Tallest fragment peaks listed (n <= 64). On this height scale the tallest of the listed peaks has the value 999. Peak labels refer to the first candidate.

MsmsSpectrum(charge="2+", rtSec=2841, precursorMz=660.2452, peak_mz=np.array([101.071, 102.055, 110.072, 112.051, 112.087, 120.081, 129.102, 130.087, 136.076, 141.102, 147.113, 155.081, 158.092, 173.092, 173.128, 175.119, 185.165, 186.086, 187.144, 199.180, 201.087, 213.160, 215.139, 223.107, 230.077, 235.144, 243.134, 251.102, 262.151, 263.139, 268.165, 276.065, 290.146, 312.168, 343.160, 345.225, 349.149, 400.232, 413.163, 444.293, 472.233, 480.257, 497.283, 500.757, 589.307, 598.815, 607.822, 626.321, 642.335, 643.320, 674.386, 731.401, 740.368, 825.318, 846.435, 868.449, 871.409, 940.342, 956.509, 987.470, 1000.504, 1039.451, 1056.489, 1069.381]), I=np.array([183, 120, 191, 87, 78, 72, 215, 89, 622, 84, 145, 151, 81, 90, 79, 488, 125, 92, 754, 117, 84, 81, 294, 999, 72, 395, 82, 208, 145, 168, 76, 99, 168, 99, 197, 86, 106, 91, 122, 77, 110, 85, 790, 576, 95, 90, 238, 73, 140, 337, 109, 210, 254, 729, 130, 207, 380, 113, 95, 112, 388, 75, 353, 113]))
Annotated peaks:
  175.119 y1
  290.146 y2
  825.318 y6
  413.163 y6++
  940.342 y7
  1069.381 y8
  251.102 b2
  158.092 y1-NH3
  223.107 a2
  102.055 imm(E)
  112.087 imm(R-NH3)
  136.076 imm(Y)
Call: SYEDPYC[Carbamidomethyl]DDR
Confidence in the match: confident
Formula: C54H74N14O23S
Precursor error: -1.0 ppm
Cleavages seen: 5 of 9
Protein match: Plakophilin-4 (Pkp4, Q68FH0)
Protein positions: 1136-1145
Organism: Mus musculus
Order not shown by the fragments: S1-Y2, P5-D8

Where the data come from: Organism: Mus musculus. The sample: genotype: wild type. The sample was digested using trypsin. The fragmentation method was HCD, and the measurements were made on Q Exactive Plus.